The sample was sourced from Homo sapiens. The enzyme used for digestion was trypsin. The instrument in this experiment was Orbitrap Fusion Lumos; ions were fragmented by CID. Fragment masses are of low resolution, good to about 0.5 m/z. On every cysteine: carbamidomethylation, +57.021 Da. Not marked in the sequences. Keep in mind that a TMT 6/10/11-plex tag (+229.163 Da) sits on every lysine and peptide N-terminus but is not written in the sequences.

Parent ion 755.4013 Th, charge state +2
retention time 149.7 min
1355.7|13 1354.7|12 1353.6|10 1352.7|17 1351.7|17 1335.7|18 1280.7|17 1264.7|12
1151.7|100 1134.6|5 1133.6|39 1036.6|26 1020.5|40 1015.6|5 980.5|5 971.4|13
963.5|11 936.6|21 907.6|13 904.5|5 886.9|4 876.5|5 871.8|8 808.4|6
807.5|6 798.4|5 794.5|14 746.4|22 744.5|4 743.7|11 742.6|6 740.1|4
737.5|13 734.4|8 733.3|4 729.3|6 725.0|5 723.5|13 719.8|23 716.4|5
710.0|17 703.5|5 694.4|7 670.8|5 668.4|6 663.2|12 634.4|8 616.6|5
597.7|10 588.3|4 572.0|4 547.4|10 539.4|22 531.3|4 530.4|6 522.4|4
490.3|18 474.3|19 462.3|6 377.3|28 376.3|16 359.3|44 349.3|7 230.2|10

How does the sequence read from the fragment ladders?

From precursor m/z 755.4013 and charge 2+, the neutral mass comes to 1508.788 Da.

y series, read from the C-terminus, beginning at water plus a proton (19.018):
y? 359.3: +340.3 = residues left unassigned
y? 474.3: +115.0 = D
y? 716.4: +242.1 = tentatively E + L/I, or N + Q, order unknown
y? 876.5: +160.1 = C(+57.02)
y? 963.5: +87.0 = S
y? 1020.5: +57.0 = G
y? 1133.6: +113.1 = L/I
What is left from the last y ion to MH+: 376.2 = F with the terminal +229.16

b-ion series, N-terminus onward, starting at 1.007 (a proton):
b1 377.3: +376.3 = F with the terminal +229.16
b2 490.3: +113.0 = L/I
b3 547.4: +57.1 = G
b4 634.4: +87.0 = S
b5 794.5: +160.1 = C(+57.02)
b6 907.6: +113.1 = L/I
b7 1036.6: +129.0 = E
b8 1151.7: +115.1 = D
b9 1264.7: +113.0 = L/I
b10 1335.7: +71.0 = A
End of the b ladder to MH+ - H2O: 156.1 = R

FLGSCLEDLAR matches; calculated mass 1508.786 Da. The steps do not tell L from I, so the letters chosen there are not shown by the ladders.

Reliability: 0.99
Labelled peaks: 349.3 is a1, 359.3 is y3, 377.3 is b1, 462.3 is a2, 474.3 is y4, 490.3 is b2, 547.4 is b3, 634.4 is b4, 716.4 is y6, 746.4 is prec-18^2, 794.5 is b5, 876.5 is y7, 907.6 is b6, 963.5 is y8, 1020.5 is y9, 1036.6 is b7, 1133.6 is y10, 1151.7 is b8, 1264.7 is b9, 1335.7 is b10